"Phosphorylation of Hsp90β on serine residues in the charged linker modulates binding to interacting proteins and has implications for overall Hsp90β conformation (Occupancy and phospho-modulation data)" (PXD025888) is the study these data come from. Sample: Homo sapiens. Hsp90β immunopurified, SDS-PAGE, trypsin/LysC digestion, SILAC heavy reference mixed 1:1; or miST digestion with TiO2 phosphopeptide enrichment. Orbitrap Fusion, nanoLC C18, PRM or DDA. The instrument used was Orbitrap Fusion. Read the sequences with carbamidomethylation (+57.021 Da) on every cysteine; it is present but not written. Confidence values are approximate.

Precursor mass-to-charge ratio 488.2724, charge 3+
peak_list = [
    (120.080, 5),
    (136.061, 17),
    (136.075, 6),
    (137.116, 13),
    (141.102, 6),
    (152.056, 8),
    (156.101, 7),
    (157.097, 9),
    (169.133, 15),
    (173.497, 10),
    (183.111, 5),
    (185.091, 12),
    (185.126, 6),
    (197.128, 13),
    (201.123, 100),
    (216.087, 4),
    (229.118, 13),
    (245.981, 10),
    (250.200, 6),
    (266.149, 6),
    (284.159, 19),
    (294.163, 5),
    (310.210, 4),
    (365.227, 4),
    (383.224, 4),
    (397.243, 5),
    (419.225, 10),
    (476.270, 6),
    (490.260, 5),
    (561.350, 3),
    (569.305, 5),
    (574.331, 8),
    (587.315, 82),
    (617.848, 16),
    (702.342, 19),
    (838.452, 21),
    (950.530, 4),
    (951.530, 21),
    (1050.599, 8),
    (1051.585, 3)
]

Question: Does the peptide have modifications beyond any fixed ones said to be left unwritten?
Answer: Yes. Modification list: a heavy SILAC label on K7 and a heavy SILAC label on R13.

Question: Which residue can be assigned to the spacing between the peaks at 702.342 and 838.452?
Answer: Delta = 136.110; match: lysine (K) with a heavy SILAC label (residue mass 136.109).

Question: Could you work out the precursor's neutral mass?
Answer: In daltons, 1461.795, from (m/z − 1.00728) × 3.

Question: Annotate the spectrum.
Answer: y1 +R[+10.0083] (185.13), y3 +SF (419.23), y4 +A (490.26), y5 +P (587.32), y5++ (294.16), y6 +D (702.34), y7 +K[+8.0142] (838.45), y8 +L (951.53), y8++ (476.27), y9 +V (1050.60), y10++ +P (574.33), y10+++ (383.22), y11++ +S (617.85), b2 +DI (229.12), y5-H2O (569.31), a2 (201.12), internal SP-CO (157.10), internal PV-CO (169.13), internal SP (185.09), internal PV (197.13), internal LK[+8.0142] (250.20), internal SPV-H2O (266.15), internal SPV (284.16), internal PVL (310.21), internal LK[+8.0142]D (365.23), internal ISPV (397.24), internal PVLK[+8.0142]D (561.35), Imm-F (120.08), y9 iso1 (1051.59)

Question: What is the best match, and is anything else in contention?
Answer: DISPVLK[+8.0142]DPASFR[+10.0083] (99%)